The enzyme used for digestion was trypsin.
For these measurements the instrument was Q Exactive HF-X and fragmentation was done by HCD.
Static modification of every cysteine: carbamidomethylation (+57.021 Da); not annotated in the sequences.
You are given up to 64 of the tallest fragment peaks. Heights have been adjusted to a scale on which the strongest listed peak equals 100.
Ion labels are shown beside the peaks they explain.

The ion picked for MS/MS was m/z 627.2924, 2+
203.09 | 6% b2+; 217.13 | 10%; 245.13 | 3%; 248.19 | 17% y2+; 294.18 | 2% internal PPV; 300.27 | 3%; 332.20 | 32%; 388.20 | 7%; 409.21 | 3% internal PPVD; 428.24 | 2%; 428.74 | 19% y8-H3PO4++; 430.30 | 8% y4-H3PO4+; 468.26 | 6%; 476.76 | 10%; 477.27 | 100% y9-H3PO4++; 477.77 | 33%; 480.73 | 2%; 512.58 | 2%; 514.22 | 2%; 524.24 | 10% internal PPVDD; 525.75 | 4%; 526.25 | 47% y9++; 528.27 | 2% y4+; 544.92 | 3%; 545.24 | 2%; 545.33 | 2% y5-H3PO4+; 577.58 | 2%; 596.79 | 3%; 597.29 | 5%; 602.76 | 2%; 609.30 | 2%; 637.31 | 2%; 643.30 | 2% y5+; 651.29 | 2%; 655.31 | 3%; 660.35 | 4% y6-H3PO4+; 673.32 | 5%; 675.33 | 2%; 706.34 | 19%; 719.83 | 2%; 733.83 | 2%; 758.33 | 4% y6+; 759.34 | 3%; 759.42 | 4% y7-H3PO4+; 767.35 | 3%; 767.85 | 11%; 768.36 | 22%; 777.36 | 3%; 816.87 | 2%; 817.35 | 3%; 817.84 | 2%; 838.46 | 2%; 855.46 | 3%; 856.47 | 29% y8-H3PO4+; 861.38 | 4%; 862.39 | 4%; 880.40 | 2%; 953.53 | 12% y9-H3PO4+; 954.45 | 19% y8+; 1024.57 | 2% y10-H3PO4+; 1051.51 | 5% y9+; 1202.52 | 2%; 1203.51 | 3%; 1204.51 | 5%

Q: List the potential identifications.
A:
1) MAPPVDDLS(+79.97)PK(+4.03) | 99%

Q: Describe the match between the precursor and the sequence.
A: m/z (calc) = 627.2929; error = -0.8 ppm.

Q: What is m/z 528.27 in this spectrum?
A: m/z: 528.27 | Ion: y4+ | Description: the last 4 residues (LSPK), charge 1+